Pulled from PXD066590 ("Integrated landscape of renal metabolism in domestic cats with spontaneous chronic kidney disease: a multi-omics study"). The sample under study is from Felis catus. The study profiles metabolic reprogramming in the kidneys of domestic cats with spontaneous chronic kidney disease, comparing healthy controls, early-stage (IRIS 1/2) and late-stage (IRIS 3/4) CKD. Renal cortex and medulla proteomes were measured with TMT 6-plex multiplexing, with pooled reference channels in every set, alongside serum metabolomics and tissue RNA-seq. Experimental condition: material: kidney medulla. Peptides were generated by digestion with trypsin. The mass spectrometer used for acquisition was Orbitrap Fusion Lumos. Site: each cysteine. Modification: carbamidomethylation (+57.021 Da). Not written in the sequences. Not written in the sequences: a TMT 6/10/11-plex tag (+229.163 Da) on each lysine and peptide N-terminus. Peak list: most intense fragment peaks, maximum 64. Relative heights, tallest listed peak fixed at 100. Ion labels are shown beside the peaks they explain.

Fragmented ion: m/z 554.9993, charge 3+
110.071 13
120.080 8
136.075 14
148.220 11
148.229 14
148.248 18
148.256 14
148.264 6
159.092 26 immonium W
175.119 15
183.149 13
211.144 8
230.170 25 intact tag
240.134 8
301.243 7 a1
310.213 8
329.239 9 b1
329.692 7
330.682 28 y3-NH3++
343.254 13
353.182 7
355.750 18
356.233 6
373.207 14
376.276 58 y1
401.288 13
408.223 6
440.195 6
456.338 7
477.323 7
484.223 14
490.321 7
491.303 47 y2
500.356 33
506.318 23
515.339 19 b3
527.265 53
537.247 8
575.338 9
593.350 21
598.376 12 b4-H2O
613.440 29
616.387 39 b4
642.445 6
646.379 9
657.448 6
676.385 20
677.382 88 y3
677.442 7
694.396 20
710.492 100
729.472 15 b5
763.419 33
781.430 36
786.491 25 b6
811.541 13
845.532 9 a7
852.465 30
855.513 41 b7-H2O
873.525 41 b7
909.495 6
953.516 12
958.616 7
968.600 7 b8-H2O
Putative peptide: VSVTLGSIWDK [confident, 99%]
PTMs: only the fixed ones; Monoisotopic mass: 1661.9758 Da; Precursor error: +0.2 ppm; Protein: Glucosidase II alpha subunit (GANAB, A0ABI8ARJ5); Location: 78-88; Stretches of unproven order: S2-V3